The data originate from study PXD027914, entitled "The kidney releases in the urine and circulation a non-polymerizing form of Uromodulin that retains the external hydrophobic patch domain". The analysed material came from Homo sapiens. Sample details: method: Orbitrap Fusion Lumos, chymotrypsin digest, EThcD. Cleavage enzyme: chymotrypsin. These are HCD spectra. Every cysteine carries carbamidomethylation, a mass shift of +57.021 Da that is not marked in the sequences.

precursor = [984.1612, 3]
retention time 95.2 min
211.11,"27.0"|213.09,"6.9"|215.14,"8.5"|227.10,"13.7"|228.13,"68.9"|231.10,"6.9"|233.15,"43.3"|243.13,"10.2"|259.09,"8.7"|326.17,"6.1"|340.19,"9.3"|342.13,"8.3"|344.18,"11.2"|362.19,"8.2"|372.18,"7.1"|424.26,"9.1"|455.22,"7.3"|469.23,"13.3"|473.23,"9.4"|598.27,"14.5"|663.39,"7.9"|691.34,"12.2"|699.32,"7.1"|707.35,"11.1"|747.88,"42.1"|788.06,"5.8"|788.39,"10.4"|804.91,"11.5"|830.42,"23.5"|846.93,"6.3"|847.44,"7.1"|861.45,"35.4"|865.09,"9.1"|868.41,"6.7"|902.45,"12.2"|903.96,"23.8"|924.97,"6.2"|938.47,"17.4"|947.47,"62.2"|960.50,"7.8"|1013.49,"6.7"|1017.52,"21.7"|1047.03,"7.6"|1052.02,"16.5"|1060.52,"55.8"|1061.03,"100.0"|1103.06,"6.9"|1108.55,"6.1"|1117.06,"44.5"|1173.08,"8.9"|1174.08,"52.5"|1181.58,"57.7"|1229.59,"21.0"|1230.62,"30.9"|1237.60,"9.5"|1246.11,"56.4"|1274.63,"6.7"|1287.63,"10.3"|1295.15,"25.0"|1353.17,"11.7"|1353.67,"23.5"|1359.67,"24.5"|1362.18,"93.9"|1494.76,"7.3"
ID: VQPPTKICVGCPRDIPTNSPELEETL [fairly high]
PTMs: only the fixed ones; Elemental formula: C126H208N34O43S2; Calculated monoisotopic mass: 2949.4576 Da; Precursor mass error: +1.4 ppm; Explained intensity: 60%; Backbone bonds with an ion: 10 of 25; Protein match: Kininogen-1 (KNG1, P01042); Species: Homo sapiens; Neutral mass: 2949.462 Da
Peak annotations:
211.11: b2-NH3
213.09: int(ET-H2O)
215.14: y2-H2O
227.10: int(PE)
228.13: b2
231.10: int(ET)
233.15: y2
243.13: int(EL)
259.09: int(EE)
326.17: int(DIP)
340.19: int(PEL)
344.18: y3-H2O
362.19: y3
372.18: int(ELE)
424.26: int(PPTK)
469.23: int(PELE)
473.23: y4-H2O
598.27: int(PELEE)
699.32: int(PELEET)
804.91: b14++
830.42: y7
846.93: y15-H2O++
847.44: y15-H2O++ 13C
861.45: b15++
960.50: b17++
1017.52: b18++
1052.02: b19-H2O++
1061.03: b19++
1174.08: b21++
1229.59: y11
1230.62: b22++
1295.15: b23++
1353.17: y24-H2O++
1353.67: y24-NH3++
1359.67: b24++
1362.18: y24++